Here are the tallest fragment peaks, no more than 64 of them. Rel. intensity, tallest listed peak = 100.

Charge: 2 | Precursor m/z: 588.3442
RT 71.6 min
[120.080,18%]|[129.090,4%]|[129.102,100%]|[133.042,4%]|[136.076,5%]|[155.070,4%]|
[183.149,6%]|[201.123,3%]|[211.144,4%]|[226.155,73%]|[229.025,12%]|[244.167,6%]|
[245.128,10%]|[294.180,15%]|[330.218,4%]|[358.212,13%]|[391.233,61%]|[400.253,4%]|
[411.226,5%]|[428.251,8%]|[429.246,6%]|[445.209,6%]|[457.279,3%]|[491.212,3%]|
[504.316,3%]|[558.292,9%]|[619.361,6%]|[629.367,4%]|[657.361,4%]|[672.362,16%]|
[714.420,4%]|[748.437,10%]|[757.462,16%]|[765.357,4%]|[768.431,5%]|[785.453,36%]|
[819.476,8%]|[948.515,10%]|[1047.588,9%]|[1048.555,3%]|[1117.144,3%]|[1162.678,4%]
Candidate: KVEAPFIPKF, probability 99%
Modifications: none
Formula: C59H90N12O13
Matched intensity: 45%
Bond coverage: 7 of 9
Fragment annotation: 120.080 -> Imm-F, 211.144 -> b2-NH3, 294.180 -> y2, 358.212 -> internal PFI, 391.233 -> y3, 400.253 -> a4, 411.226 -> b4-NH3, 428.251 -> b4, 429.246 -> internal APFI, 445.209 -> internal EAPF, 504.316 -> y4, 748.437 -> y6, 757.462 -> a7, 768.431 -> b7-NH3, 785.453 -> b7, 819.476 -> y7, 948.515 -> y8, 1047.588 -> y9

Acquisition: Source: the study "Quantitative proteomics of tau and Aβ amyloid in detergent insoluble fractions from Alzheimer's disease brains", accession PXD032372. This sample is of Homo sapiens origin. Experimental condition: material: frontal cortex; clinical group: Alzheimer's disease. The digesting enzyme was Lys-N. MS instrument: Orbitrap Eclipse | fragmentation: HCD.